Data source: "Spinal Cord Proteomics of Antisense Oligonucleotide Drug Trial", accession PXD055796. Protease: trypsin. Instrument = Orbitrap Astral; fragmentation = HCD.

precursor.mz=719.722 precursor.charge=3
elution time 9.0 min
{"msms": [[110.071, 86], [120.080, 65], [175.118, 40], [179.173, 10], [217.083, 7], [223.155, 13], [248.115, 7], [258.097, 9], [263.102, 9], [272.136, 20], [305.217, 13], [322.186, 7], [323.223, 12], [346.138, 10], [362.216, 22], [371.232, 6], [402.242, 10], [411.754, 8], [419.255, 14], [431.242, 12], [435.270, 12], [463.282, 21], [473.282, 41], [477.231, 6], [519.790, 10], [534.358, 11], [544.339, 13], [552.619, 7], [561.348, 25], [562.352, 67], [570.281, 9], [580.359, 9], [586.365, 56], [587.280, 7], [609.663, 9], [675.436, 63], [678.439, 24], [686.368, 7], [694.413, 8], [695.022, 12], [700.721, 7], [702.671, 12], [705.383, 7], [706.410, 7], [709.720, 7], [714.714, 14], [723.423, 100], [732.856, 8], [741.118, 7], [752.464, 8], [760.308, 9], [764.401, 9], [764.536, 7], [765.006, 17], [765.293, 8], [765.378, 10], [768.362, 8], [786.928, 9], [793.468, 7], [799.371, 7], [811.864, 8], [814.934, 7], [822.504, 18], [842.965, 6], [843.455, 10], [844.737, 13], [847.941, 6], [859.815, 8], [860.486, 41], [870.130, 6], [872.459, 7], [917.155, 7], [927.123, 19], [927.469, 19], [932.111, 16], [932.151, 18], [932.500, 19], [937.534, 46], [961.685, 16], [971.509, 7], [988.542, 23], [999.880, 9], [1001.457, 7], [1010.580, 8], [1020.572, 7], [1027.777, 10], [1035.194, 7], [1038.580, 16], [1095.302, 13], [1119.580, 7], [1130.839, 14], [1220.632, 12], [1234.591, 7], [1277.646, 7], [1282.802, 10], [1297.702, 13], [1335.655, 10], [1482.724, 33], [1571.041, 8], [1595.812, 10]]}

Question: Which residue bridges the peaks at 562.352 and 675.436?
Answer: They sit 113.084 apart, and that matches leucine or isoleucine (L/I) (residue mass 113.084).

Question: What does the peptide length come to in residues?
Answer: A total of 16 residues.

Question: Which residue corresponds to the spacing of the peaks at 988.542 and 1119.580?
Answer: That is a gap of 131.038, so it matches methionine (M) (residue mass 131.040).

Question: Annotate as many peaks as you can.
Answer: y1 (175.118) | y3 (402.242) | y4 (473.282) | y5 (586.365) | y6 (723.423) | y6++ (362.216) | y7 (860.486) | y8 (988.542) | y9 (1119.580) | y10 (1220.632) | y11 (1335.655) | y12 (1482.724) | y13 (1595.812) | y14++ (847.941) | b2 (463.282) | b3 (562.352) | b4 (675.436) | b5 (822.504) | b6 (937.534) | b7 (1038.580) | y2-NH3 (272.136) | y7-NH3 (843.455) | y8-NH3 (971.509) | y12-H2O++ (732.856) | b3-H2O (544.339) | b7-H2O (1020.572) | a3 (534.358) | a7 (1010.580) | DT internal (217.083) | FD internal (263.102) | HLA internal (322.186) | HLAL internal (435.270) | LFDT internal (477.231) | immonium H (110.071) | immonium F (120.080)

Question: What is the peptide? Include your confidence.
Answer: [+304.2071]-ASVLFDTMQHHLALNR
Conf.: very strong

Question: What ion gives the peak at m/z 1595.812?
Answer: m/z 1595.812 is due to y13, that is, the last 13 residues (LFDTMQHHLALNR), charge 1+.

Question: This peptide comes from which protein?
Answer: Microtubule-associated protein 1B (MAP1B, P46821), residues 1834 to 1849.

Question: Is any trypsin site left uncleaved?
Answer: Missed sites: 0.

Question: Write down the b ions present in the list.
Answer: b2, b3, b4, b5, b6 and b7.